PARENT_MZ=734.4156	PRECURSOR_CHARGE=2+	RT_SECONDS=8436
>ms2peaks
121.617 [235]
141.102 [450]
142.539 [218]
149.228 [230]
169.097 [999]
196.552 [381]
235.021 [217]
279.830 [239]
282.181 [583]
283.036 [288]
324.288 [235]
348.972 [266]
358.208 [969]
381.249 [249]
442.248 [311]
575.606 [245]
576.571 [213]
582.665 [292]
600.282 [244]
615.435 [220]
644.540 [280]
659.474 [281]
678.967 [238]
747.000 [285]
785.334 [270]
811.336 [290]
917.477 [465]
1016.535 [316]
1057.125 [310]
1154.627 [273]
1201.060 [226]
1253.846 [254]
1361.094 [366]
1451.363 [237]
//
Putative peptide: GIPALVSMLDIPNK
Match confidence: 0.60
Also possible: -
Precursor neutral mass: 1466.817 Da
Labelled peaks:
358.208,y3
917.477,y8
1016.535,y9

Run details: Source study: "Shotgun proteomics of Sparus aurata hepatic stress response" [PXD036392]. Species of origin: Sparus aurata. Sample details: material: liver; trial: overcrowding; time: 54 days. The protein sample was treated with trypsin for digestion. The instrument in this experiment was Q Exactive.